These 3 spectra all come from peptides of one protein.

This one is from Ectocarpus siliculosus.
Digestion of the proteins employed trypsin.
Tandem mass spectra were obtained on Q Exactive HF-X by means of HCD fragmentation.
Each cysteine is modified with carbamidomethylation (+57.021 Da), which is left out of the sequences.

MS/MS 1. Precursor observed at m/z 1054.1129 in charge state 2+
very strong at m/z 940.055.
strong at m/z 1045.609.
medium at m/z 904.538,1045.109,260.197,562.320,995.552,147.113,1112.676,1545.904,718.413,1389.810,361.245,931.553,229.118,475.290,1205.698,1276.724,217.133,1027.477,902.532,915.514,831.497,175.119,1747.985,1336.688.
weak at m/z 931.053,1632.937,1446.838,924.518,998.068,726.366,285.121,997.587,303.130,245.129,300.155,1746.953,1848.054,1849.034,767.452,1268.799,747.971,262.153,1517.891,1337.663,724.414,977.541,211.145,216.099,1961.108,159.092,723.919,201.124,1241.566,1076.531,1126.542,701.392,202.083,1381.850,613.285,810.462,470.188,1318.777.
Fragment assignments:
y1: 147.113
y2: 260.197
y3: 361.245
y4: 475.290
y5: 562.320
y7: 718.413
y8: 831.497
y9: 902.532
y11: 1112.676
y13: 1381.850
y14²⁺: 747.971
y17²⁺: 904.538
y18²⁺: 940.055
b2: 229.118
b3: 300.155
b6: 613.285
b7: 726.366
b9: 995.552
b11: 1205.698
b12: 1276.724
b13: 1389.810
b14: 1446.838
b14²⁺: 723.919
b15: 1545.904
b16: 1632.937
b17: 1746.953
b18²⁺: 924.518
b19: 1961.108
y7-NH3: 701.392
y18-H2O²⁺: 931.053
y18-NH3²⁺: 931.553
b9-H2O: 977.541
b18-H2O²⁺: 915.514
a2: 201.124
parent-H2O²⁺: 1045.109
parent-NH3²⁺: 1045.609
int SN: 202.083
int PI: 211.145
int NT: 216.099
int SNT-H2O: 285.121
int SNT: 303.130
b14²⁺ isotope: 724.414
Interpretation: IDAPSELLRPIALGVSNTLK
Posterior probability: 0.99

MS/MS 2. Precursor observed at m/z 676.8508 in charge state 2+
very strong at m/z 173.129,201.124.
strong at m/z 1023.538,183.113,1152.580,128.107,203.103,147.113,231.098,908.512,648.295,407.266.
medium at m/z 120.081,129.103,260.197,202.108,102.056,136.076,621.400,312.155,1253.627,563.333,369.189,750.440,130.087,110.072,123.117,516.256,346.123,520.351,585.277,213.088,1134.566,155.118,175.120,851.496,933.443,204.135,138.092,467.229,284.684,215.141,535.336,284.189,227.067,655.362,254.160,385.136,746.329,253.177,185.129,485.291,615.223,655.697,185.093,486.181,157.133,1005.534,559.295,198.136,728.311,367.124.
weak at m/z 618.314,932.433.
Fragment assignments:
y1: 147.113
y2: 260.197
y3: 407.266
y4: 520.351
y5: 621.400
y6: 750.440
y7: 851.496
y8: 908.512
y9: 1023.538
y10: 1152.580
y11: 1253.627
b2: 201.124
y1-H2O: 129.103
y1-NH3: 130.087
y9-H2O: 1005.534
y10-H2O: 1134.566
y11-H2O²⁺: 618.314
b2-H2O: 183.113
b3-H2O: 312.155
a2: 173.129
int TE-CO: 203.103
int TE-H2O: 213.088
int TL: 215.141
int TE: 231.098
int TED: 346.123
imm(E): 102.056
imm(F): 120.081
Interpretation: VTEDGTETLFLK
Posterior probability: 0.99

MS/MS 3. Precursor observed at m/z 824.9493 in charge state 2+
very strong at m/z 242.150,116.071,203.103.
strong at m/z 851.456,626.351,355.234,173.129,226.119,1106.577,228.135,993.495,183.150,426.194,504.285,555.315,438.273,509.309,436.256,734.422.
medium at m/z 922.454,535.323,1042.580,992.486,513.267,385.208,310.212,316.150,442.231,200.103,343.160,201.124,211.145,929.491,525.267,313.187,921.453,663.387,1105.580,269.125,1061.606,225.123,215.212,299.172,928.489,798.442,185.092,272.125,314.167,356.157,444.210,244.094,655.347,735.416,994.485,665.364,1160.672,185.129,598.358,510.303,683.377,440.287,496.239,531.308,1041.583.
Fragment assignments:
y1: 116.071
y2: 203.103
y8: 798.442
b2: 242.150
b3: 355.234
b5: 555.315
b6: 626.351
b8: 851.456
b10: 1061.606
b11: 1160.672
y2-H2O: 185.092
y3-H2O: 272.125
y4-H2O: 343.160
y7-H2O: 683.377
b2-NH3: 225.123
a6: 598.358
int VQA: 299.172
int PIV: 310.212
int QLA: 313.187
int LAEA: 385.208
int PQPI: 436.256
int QPIV: 438.273
int QLAE: 442.231
int PIVQA: 509.309
int PQPIV: 535.323
int PQPIVQ: 663.387
Interpretation: IQLAEAPQPIVQASSP
Posterior probability: 0.99
Probable second peptide in the scan: TVDAGVLAAMTNPM[Oxidation]LK (2+, m/z 824.43): b2 201.124, b3 316.150, b5 444.210, y4 504.285, y8 921.453, y9 992.486, y10 1105.580

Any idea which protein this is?
Serine type protease, similar to Protease Do-like 1, chloroplast (Esi_0142_0050, D7FK95).

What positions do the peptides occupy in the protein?
IDAPSELLRPIALGVSNTLK (162-181), VTEDGTETLFLK (370-381), IQLAEAPQPIVQASSP (382-397).

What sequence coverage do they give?
Covered residues: 48/397 (12%).